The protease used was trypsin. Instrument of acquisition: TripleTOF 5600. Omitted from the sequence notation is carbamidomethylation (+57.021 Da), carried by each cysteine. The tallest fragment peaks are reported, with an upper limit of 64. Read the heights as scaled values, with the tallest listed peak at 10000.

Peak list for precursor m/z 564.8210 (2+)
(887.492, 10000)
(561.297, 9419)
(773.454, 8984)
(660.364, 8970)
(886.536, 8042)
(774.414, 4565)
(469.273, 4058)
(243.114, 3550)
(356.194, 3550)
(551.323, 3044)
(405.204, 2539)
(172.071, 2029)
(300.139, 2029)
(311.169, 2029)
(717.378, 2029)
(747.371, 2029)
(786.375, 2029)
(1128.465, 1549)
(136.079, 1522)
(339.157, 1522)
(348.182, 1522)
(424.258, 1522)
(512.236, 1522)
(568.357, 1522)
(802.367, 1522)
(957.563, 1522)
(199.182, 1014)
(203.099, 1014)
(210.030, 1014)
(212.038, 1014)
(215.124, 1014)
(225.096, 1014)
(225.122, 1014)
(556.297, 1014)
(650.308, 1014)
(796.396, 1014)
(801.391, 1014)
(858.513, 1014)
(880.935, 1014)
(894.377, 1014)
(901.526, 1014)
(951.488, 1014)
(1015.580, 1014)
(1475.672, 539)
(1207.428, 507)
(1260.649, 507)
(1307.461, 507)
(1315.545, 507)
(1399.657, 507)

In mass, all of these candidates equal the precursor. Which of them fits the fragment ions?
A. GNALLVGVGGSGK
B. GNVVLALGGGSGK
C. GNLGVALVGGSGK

Result: A, GNALLVGVGGSGK.

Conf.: 0.99
Explained peaks:
| m/z | ion |
|---|---|
| 561.297 | y7 |
| 773.454 | y9 |
| 660.364 | y8 |
| 886.536 | y10 |
| 469.273 | b5 |
| 356.194 | b4 |
| 551.323 | b6-NH3 |
| 405.204 | y5 |
| 172.071 | b2 |
| 348.182 | y4 |
| 957.563 | y11 |
| 225.096 | b3-H2O |